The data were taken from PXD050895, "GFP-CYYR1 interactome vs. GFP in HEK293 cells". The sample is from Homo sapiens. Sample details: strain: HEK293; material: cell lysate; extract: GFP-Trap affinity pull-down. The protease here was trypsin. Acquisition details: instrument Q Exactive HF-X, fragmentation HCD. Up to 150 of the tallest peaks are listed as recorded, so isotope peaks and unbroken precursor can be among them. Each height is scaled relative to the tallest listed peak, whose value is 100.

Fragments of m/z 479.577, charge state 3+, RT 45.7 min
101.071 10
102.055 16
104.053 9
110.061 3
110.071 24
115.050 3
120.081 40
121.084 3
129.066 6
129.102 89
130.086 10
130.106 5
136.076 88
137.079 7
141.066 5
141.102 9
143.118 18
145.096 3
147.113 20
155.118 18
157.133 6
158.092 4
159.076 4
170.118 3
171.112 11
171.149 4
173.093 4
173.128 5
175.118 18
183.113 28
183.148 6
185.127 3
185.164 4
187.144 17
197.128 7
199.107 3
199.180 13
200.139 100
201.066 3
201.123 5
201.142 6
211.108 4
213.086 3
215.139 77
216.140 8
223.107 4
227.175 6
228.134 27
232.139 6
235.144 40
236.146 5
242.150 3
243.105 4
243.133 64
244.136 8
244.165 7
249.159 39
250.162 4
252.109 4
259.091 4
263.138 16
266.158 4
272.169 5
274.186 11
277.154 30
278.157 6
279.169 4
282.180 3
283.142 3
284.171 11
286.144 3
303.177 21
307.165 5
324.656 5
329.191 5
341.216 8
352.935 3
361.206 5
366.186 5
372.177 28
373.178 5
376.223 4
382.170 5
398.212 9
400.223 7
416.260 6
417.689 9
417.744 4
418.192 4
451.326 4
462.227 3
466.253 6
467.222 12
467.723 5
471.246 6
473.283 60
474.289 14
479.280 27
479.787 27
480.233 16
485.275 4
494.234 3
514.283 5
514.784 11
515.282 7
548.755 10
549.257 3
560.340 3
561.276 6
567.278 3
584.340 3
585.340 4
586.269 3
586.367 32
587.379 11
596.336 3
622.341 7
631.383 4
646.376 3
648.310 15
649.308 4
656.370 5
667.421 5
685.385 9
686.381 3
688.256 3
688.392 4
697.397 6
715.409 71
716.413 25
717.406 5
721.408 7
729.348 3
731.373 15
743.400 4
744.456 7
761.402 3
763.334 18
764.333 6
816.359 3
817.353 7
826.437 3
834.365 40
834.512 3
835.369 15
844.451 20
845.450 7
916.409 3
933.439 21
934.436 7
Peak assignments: 110.071 = immonium H, 129.102 = y1-H2O, 130.086 = y1-NH3, 130.106 = y1-H2O M+1, 136.076 = immonium Y, 137.079 = immonium Y M+1, 147.113 = y1, 200.139 = a2, 201.142 = a2 M+1, 211.108 = b2-NH3, 228.134 = b2, 266.158 = y2-H2O, 284.171 = y2, 324.656 = y5++, 341.216 = b3, 376.223 = internal-LYV, 382.170 = y6++, 398.212 = y3, 417.689 = y7++, 418.192 = y7++ M+1, 467.222 = y8++, 467.723 = y8++ M+1, 548.755 = y9++, 549.257 = y9++ M+1, 561.276 = y4, 585.340 = b5-H2O, 648.310 = y5, 649.308 = y5 M+1, 656.370 = b6-H2O, 763.334 = y6, 764.333 = y6 M+1, 816.359 = y7-H2O, 817.353 = y7-NH3, 834.365 = y7, 835.369 = y7 M+1, 916.409 = y8-NH3, 933.439 = y8, 934.436 = y8 M+1
Candidate peptides:
- NLLYVADSYNHK (firm, 99%)
Modified residues: none
Theoretical neutral mass: 1435.7096 Da
Matched intensity: 34%
Bonds covered: 10 of 11
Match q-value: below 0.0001
Measured neutral mass: 1435.709 Da
Order not shown by the fragments: N1-L2
Probably co-isolated: LEELGLAGR, charge 2, m/z 479.27; its peaks: 175.118 = y1, 232.139 = y2, 243.133 = b2, 303.177 = y3, 372.177 = b3, 416.260 = y4, 473.283 = y5, 586.367 = y6, 715.409 = y7, 844.451 = y8